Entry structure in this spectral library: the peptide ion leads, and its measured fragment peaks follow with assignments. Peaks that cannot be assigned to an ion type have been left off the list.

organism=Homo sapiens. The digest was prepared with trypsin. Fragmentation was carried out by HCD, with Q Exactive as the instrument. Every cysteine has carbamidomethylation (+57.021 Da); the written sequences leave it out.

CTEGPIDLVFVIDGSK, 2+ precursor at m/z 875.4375
120.080 999 imm(F)
129.102 795 y1-H2O
130.085 125 y1-NH3
133.042 411 a1
147.112 194 y1
155.080 145 int GP
183.148 312 int PI-CO
185.164 157 int LV-CO
211.143 148 int PI
213.158 158 int LV
234.089 537 a2
244.072 398 b2-H2O
262.084 600 b2
291.164 346 y3
326.168 173 int PID
373.116 377 b3-H2O
391.124 199 b3
406.192 309 y4
448.148 135 b4
519.274 360 y5
618.343 221 y6
765.411 729 y7
864.482 446 y8
866.426 121 p-H2O++
977.566 215 y9
1092.590 376 y10
1302.716 336 y12
1359.747 400 y13
1488.771 154 y14
Probability correct: 99%

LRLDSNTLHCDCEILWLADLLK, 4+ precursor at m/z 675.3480
110.071 77 imm(H)
129.102 95 y1-H2O
130.086 56 y1-NH3
133.043 36 imm(C(cam))
147.112 116 y1
159.091 589 imm(W)
229.117 33 int LD
260.196 82 y2
300.155 127 int LAD
373.280 74 y3
413.241 81 int LADL
421.243 71 y7-NH3++
429.755 36 y7++
486.232 40 int WLAD
488.307 74 y4
498.302 63 b4
525.785 38 b9++
559.342 330 y5
565.135 29 int CDCE
605.800 46 b10++
663.314 199 b11++
672.427 363 y6
743.329 186 b12++
799.338 34 b13-NH3++
807.850 999 b13++
855.390 30 b14-H2O++
858.505 462 y7
864.393 358 b14++
913.508 132 b8
920.932 131 b15++
971.586 173 y8
1050.563 99 b9
Probability correct: 99%

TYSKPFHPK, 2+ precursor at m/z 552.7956
110.072 201 imm(H)
120.081 58 imm(F)
129.102 736 y1-H2O
130.086 82 y1-NH3
136.076 151 imm(Y)
147.113 139 y1
198.124 86 int SK-H2O
216.134 283 int SK
226.155 144 y2-H2O
235.118 36 int HP
237.123 999 a2
244.166 492 y2
265.118 182 b2
285.133 12 int FH
334.138 13 b3-H2O
352.150 54 b3
363.214 13 y3-H2O
377.223 14 y6++
381.224 88 y3
382.187 231 int PFH
420.737 42 y7++
493.264 11 y8-H2O++
502.273 68 y8++
510.281 50 y4-H2O
543.785 51 p-H2O++
544.278 16 p-NH3++
625.346 455 y5
753.447 75 y6
833.425 35 a7
840.473 360 y7
843.415 42 b7-H2O
861.427 123 b7
Probability correct: 99%

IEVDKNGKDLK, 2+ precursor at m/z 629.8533
129.102 788 y1-H2O
130.086 187 y1-NH3
147.113 459 y1
215.139 654 a2
242.186 97 y2-H2O
243.134 999 b2
260.197 817 y2
342.202 80 b3
375.224 85 y3
401.743 78 y7++
457.232 80 b4
459.258 78 y8++
499.785 74 y9-H2O++
500.279 77 y9-NH3++
508.791 426 y9++
560.343 89 y5
564.306 184 y10-H2O++
573.311 336 y10++
620.851 158 p-H2O++
621.348 176 p-H2O++ M+1
656.375 65 y6-H2O
657.362 41 y6-NH3
674.382 207 y6
699.370 45 b6
802.479 214 y7
917.505 343 y8
981.501 153 b9-H2O
999.515 322 b9
1016.574 452 y9
1112.595 90 b10
Probability correct: 99%

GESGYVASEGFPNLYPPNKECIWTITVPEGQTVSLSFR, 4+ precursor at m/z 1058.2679
120.080 22 imm(F)
136.075 151 imm(Y)
159.091 120 imm(W)
175.118 26 y1
187.070 33 b2
187.143 55 int TI-CO
197.127 31 int VP
199.107 45 int PE-CO
212.102 37 int PN
215.137 21 int TI
227.101 62 int PE
274.100 27 b3
284.123 24 int PEG
288.133 27 int WT
298.174 82 int TVP
308.122 47 int SGY
325.185 46 int PNL
407.190 26 int SGYV
409.217 53 y3
412.181 40 int PEGQ
466.188 36 a5
488.248 45 int PNLY
494.185 44 b5
522.303 23 y4
565.260 27 a6
575.242 26 b6-H2O
593.252 59 b6
601.809 24 y11-H2O++
609.333 76 y5
610.814 246 y11++
646.279 22 b7-H2O
660.350 26 y12++
664.286 41 b7
708.400 36 y6
809.447 42 y7
994.528 96 y9
1066.444 23 b11-H2O
1084.452 42 b11
1123.568 33 y10
1202.620 29 y11-H2O
1220.621 999 y11
1295.553 26 b13
1319.690 43 y12
1408.636 38 b14
1420.740 50 y13
1421.734 59 y13 M+1
1571.696 50 b15
Probability correct: 99%